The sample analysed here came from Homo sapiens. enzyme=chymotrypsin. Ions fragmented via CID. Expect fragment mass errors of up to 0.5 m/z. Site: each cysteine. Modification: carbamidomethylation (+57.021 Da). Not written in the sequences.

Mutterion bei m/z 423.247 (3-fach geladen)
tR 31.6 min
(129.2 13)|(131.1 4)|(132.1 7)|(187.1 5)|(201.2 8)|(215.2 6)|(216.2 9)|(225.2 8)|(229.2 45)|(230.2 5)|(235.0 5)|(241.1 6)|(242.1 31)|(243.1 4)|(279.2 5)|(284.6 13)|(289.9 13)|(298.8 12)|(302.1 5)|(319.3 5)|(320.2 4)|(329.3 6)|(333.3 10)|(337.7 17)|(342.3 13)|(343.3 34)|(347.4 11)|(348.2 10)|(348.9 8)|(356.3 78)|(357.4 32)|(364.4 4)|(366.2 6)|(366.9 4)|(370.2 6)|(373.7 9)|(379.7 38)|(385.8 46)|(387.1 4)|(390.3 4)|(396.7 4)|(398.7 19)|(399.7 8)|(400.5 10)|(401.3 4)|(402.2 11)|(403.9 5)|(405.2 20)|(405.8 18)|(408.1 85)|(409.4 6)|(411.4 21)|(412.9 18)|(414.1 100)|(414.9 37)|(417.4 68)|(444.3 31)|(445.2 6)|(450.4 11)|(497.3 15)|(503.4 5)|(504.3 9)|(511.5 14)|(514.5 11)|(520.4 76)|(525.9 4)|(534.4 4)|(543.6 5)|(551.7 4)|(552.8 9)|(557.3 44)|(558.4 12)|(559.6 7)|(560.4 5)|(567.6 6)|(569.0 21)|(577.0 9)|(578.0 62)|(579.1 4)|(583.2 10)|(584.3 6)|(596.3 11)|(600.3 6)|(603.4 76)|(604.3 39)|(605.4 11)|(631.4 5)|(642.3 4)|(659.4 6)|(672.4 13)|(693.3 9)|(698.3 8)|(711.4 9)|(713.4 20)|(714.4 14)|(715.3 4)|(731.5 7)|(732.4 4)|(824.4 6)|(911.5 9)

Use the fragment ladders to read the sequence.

The precursor at m/z 423.247, charge 3+, has a neutral mass of 1266.719 Da.

y ladder as read from the C-terminus, with water plus a proton (19.018) as the base:
y1 132.1: +113.1 = L/I
y2 229.2: +97.1 = P
y4 444.3: +215.1 = possibly K/Q + S, or N + T (order not shown)
y5 557.3: +113.0 = L/I
y6 672.4: +115.1 = D
From the end of the y ladder to the whole peptide (MH+): 595.3 = an open gap

Starting from a proton (1.007), the b series reads from the N-terminus:
b ion 241.1: +240.1 = an open gap
b ion 497.3: +256.2 = a gap consistent with K/Q + K/Q
b ion 596.3: +99.0 = V
b ion 711.4: +115.1 = D
b ion 824.4: +113.0 = L/I
b ion 911.5: +87.1 = S
From the last b ion to the whole peptide (MH+, less water): 338.2 = an open gap

b 911.5 plus y 229.2 differs from the neutral mass plus two protons by 128.0 = K/Q

Combined: [gap 240.1][gap 256.2]VDLS(K/Q)PL. These steps give only the mass of each gap. Leu and Ile weigh the same, so both are written L.

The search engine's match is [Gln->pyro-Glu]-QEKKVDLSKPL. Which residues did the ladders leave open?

240.1: [Gln->pyro-Glu]-QE, 240.075 by calculation
256.2: KK, 256.190 by calculation
Its calculated mass is 1266.718 Da, and the precursor gives 1266.719.

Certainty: 99%
Assignments:
m/z 132.1: y(1)
m/z 229.2: y(2)
m/z 241.1: b(2)
m/z 279.2: y(5)²⁺
m/z 289.9: b(5)-H2O²⁺
m/z 298.8: b(5)²⁺
m/z 343.3: y(9)³⁺
m/z 347.4: b(6)-H2O²⁺ or b(9)³⁺
m/z 356.3: b(6)²⁺
m/z 379.7: b(10)³⁺
m/z 412.9: b(7)²⁺
m/z 417.4: precursor-H2O³⁺
m/z 444.3: y(4)
m/z 445.2: y(4) M+1
m/z 450.4: y(8)²⁺
m/z 497.3: b(4)
m/z 511.5: b(9)-H2O²⁺
m/z 514.5: y(9)²⁺
m/z 520.4: b(9)²⁺
m/z 557.3: y(5)
m/z 558.4: y(5) M+1
m/z 569.0: b(10)²⁺
m/z 596.3: b(5)
m/z 672.4: y(6)
m/z 693.3: b(6)-H2O
m/z 711.4: b(6)
m/z 824.4: b(7)
m/z 911.5: b(8)